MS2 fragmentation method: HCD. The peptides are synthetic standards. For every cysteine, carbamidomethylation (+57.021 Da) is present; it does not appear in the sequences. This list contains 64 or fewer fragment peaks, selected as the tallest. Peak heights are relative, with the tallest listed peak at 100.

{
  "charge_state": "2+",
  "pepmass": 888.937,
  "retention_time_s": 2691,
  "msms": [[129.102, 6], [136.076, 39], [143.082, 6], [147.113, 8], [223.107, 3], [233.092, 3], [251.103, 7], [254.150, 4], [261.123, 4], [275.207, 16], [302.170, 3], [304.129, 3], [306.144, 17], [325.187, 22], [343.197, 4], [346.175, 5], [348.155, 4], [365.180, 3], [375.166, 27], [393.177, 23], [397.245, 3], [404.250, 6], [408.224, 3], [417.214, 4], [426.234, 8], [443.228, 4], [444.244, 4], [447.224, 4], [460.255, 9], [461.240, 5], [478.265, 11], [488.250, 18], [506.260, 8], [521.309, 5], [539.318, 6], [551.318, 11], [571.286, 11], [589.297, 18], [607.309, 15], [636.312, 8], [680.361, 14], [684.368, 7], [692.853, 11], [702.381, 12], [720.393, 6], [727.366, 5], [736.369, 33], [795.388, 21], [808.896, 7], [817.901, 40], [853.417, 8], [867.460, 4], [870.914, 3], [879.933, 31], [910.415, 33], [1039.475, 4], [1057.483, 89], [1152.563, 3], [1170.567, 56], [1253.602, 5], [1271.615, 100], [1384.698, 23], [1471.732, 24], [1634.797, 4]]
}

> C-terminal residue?
K = lysine.

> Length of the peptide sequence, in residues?
It contains 15 residues.

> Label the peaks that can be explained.
y1 (147.113), y2 (275.207), y3 (404.250), y4 (551.318), y5 (680.361), y6 (795.388), y7 (910.415), y8 (1057.483), y9 (1170.567), y10 (1271.615), y10^2 (636.312), y11 (1384.698), y11^2 (692.853), y12 (1471.732), y12^2 (736.369), y13 (1634.797), y13^2 (817.901), y14^2 (853.417), b2 (143.082), b3 (306.144), b4 (393.177), b5 (506.260), b6 (607.309), b7 (720.393), b8 (867.460), y1-18 (129.102), y8-18 (1039.475), y9-18 (1152.563), y10-18 (1253.602), y12-18^2 (727.366), y13-18^2 (808.896), b4-18 (375.166), b5-18 (488.250), b6-18 (589.297), b7-18 (702.381), a4 (365.180), a5 (478.265), prec-18^2 (879.933), int(YS-28) (223.107), int(YS-18) (233.092), int(YS) (251.103), int(SLT) (302.170), immonium Y (136.076)

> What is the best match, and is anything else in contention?
AAYSLTLFDDEFEKK 0.99

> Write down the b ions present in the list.
b2, b3, b4, b5, b6, b7 and b8.